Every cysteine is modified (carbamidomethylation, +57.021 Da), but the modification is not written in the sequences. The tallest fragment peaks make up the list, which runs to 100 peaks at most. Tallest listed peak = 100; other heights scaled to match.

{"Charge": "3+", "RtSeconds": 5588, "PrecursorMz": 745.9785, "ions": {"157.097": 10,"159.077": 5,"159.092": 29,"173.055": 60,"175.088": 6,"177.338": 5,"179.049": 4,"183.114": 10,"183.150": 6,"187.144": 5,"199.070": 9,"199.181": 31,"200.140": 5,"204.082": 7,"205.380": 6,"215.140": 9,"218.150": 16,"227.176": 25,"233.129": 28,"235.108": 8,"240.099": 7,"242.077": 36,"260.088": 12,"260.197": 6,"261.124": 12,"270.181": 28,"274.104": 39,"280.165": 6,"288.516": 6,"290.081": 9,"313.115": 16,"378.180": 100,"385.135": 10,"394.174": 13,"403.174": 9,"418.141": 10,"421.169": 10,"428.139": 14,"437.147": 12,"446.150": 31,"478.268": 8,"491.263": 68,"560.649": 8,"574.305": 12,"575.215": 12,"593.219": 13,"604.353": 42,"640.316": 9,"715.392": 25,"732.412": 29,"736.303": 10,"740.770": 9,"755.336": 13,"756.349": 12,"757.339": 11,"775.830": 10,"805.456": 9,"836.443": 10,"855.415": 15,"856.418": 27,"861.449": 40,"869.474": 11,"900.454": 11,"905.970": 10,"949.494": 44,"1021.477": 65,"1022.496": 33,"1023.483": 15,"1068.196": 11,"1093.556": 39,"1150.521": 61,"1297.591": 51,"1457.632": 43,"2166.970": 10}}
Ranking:
1. [Carbamyl]-ESADFWCFECEQLLCAK, probability 99%
Mods: carbamylation on the N-terminus | Monoisotopic mass: 2234.9071 Da | Cleavages seen: 14 of 16 | Organism: Homo sapiens | Measured neutral mass: 2234.914 Da | Residues the ladder does not order: A3-D4, A16-K17
Labelled peaks: 159.077: internal SA | 159.092: immonium W | 173.055: b1 | 199.181: internal LL-CO | 200.140: y2-H2O | 218.150: y2 | 227.176: internal LL | 242.077: b2-H2O | 260.088: b2 | 274.104: internal SAD | 290.081: internal EC | 313.115: b3-H2O | 378.180: y3 | 418.141: internal CEQ | 421.169: internal SADF | 428.139: b4-H2O | 437.147: internal CFE | 446.150: b4 | 491.263: y4 | 575.215: b5-H2O | 593.219: b5 | 604.353: y5 | 732.412: y6 | 861.449: y7 | 1021.477: y8 | 1150.521: y9 | 1297.591: y10 | 1457.632: y11

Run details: The analysed material came from Homo sapiens. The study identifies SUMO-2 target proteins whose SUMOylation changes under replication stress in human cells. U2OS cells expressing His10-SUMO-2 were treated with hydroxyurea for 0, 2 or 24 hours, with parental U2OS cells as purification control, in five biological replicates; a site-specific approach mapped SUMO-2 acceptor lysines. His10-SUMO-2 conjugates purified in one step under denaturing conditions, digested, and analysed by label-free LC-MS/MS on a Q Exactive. Recorded for this sample: strain: U2OS; treatment: untreated; time: 0 h; extract: His10-SUMO-2 conjugate purification (denaturing). Proteins were digested with trypsin. Fragmentation method: HCD.